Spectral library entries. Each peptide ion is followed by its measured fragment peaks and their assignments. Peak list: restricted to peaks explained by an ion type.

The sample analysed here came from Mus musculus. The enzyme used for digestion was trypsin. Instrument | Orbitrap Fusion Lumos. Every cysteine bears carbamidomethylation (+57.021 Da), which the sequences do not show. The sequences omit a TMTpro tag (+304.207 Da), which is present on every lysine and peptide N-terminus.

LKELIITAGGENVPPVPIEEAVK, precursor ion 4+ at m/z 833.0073
183.151 284 int PI-CO
195.114 113 int PP
211.145 113 int PI
259.092 131 int EE
294.182 366 int VPP
340.190 208 int PIE
451.321 999 y1
540.272 160 int PIEEA
545.337 165 y7++
546.872 256 b4++
550.390 454 y2
603.414 622 b5++
621.429 200 y3
659.947 583 b6++
691.920 615 y10++
710.485 285 b7++
732.446 105 y4-H2O
736.996 286 b8-H2O++
750.472 171 y4
803.015 147 b10++
867.541 331 b11++
879.499 268 y5
924.566 280 b12++
974.097 124 b13++
974.594 194 y6-H2O
1089.649 345 y7
1318.910 174 b6
Confidence in the match: 0.99

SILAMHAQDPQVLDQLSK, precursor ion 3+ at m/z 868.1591
104.053 851 M immonium
110.072 999 H immonium
451.322 194 y1
479.281 284 b6++
505.333 142 b2
514.798 147 b7++
538.355 264 y2
578.832 118 b8++
618.419 321 b3
636.345 459 b9++
651.439 206 y3
689.455 819 b4
748.906 173 b11++
820.489 859 b5
1007.602 153 y6
Confidence in the match: 0.99

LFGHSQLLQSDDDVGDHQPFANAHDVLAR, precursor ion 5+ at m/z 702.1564
101.071 103 Q immonium
110.072 999 H immonium
120.081 106 F immonium
175.120 133 y1
216.099 104 int SQ
246.158 47 y2
253.095 48 int DH
305.217 68 tag ion
329.183 54 int SQL
355.703 121 y6++
359.241 54 y3
380.229 156 b4++
414.740 105 b5-H2O++
418.300 104 b1
423.746 160 b5++
458.310 229 y4
478.769 253 b6-H2O++
487.776 325 b6++
544.316 221 b7++
565.375 62 b2
573.339 308 y5
600.858 76 b8++
605.825 126 y11++
622.391 369 b3
660.848 50 y12-H2O++
661.338 63 y12-NH3++
664.887 78 b9++
710.400 171 y6
759.450 80 b4
781.438 85 y7
846.487 66 b5
895.481 123 y8
966.520 127 y9
1210.639 338 y11
Confidence in the match: 0.99

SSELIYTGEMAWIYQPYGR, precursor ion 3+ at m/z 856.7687
136.076 738 Y immonium
159.093 286 W immonium
305.217 162 tag ion
475.233 252 y4-NH3
492.258 436 y4
608.321 517 b3
721.411 999 b4
783.383 452 y6
834.491 964 b5
896.468 227 y7
997.556 261 b6
1082.545 321 y8
1153.573 171 y9
1284.631 194 y10
Confidence in the match: 0.99